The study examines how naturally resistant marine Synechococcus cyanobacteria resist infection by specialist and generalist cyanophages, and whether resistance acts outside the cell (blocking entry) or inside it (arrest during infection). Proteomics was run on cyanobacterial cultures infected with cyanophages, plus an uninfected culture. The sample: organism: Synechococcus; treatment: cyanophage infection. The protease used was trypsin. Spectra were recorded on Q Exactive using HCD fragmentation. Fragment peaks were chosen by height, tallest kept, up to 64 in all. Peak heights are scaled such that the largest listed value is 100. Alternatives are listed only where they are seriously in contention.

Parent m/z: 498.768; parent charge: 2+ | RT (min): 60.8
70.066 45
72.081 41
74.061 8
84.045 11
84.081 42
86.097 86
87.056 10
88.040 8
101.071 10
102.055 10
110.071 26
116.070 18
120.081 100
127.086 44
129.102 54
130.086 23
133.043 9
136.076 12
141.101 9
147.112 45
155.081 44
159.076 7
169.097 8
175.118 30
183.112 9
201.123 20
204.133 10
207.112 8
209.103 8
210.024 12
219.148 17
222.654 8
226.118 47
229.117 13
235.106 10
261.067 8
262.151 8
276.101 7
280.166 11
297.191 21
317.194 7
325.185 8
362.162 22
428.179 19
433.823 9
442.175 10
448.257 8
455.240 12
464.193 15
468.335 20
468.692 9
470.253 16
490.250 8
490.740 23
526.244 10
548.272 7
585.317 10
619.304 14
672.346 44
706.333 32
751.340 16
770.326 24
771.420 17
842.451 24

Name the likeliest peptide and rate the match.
{"GPAVSHAMVK": "confident"}

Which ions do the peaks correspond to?
- 147.112: y1
- 448.257: y4
- 585.317: y5
- 672.346: y6
- 771.420: y7
- 842.451: y8
- 470.253: y9^2+
- 155.081: b2
- 226.118: b3
- 325.185: b4
- 129.102: y1-H2O
- 130.086: y1-NH3
- 127.086: a2
- 297.191: a4
- 490.250: precursor-NH3^2+
- 70.066: immonium P
- 72.081: immonium V
- 84.081: immonium K-NH3
- 110.071: immonium H

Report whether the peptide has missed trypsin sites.
No missed sites.

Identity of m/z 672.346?
Identity of m/z 672.346: y6 - the last 6 residues (SHAMVK), charge 1+.